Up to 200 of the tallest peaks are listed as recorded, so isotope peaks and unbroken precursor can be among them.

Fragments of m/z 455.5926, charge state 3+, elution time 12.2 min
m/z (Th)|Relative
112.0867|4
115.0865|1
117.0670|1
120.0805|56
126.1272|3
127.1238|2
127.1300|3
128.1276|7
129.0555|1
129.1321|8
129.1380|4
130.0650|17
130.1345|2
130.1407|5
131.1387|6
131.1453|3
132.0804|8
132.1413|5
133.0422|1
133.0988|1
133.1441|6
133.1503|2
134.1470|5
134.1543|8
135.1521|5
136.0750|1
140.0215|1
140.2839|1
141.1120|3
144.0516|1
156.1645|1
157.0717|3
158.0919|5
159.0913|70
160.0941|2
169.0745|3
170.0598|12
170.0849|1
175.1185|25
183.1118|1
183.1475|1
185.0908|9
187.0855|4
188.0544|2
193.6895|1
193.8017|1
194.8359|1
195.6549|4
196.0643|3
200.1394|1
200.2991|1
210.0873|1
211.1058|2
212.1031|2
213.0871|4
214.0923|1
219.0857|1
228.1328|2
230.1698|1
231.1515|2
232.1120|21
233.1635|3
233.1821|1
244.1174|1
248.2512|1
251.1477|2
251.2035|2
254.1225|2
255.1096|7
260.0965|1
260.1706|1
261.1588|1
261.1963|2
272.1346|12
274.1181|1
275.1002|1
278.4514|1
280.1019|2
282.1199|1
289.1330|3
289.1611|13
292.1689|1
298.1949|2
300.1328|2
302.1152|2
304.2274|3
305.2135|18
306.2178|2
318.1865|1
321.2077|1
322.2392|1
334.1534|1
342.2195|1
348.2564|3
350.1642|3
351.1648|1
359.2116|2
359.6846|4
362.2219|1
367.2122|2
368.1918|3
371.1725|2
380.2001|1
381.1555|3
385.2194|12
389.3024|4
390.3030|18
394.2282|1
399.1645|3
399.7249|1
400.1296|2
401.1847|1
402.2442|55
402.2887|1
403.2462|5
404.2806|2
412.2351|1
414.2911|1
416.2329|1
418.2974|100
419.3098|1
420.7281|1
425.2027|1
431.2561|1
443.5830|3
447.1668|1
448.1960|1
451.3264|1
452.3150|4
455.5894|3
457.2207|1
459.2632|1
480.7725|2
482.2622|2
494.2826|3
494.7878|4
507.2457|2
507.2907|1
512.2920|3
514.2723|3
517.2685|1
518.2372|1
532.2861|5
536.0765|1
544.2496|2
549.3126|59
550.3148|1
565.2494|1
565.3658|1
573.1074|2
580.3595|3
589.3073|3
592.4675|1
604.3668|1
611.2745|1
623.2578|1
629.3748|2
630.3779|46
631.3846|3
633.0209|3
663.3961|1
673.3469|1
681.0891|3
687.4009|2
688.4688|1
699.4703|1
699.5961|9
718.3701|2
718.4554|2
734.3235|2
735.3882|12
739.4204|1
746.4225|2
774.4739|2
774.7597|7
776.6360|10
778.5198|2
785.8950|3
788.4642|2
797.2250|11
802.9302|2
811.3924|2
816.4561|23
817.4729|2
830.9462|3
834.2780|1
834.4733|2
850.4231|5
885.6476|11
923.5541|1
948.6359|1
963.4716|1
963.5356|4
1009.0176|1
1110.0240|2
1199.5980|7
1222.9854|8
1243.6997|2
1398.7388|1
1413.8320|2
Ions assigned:
ion	m/z
b1	418.2974
imm. W	159.0913
y4	549.3126
imm. F	120.0805
y3	402.2442
b3	630.3779
y1	175.1185
b4	816.4561
a1	390.3030
whole tag	305.2135
y2	289.1611
y5	735.3882
y3-NH3	385.2194
y2-NH3	272.1346
int PD-CO	185.0908
reporter	129.1321
reporter	134.1543
reporter	128.1276
reporter	133.1441
reporter	131.1387
reporter	134.1470
reporter	132.1413
y1-NH3	158.0919
reporter	130.1407
y4-NH3	532.2861
y3 isotope	403.2462
reporter	135.1521
y6	850.4231
int PD	213.0871
reporter	129.1380
y5-NH3 2+	359.6846
imm. R-NH3	112.0867
reporter	126.1272
reporter	127.1300
b3 isotope	631.3846
int PDW	399.1645
reporter	131.1453
prec 3+	455.5894
int FL-CO	233.1635
reporter	127.1238
reporter	133.1503
int DW	302.1152
a4	788.4642
y5-NH3	718.3701
int LN	228.1328
reporter	130.1345
whole tag isotope	306.2178
imm. W isotope	160.0941
y4 isotope	550.3148
int LN-CO	200.1394
int FL	261.1588
int WF	334.1534
int DW-CO	274.1181
int PD isotope	214.0923
Sequences that fit: {"[TMTpro]-IPDWFLNR": 0.99}
PTMs: a TMTpro tag on the N-terminus; Taxon: Homo sapiens

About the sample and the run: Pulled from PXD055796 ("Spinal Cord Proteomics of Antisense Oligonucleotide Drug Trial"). The biological source of the sample is Homo sapiens. Experimental condition: run type: fraction series; material: spinal cord tissue; extract: high-pH reversed-phase peptide fraction; fraction: 23. The peptides result from digestion with trypsin. MS/MS on Orbitrap Astral, fragmentation by HCD.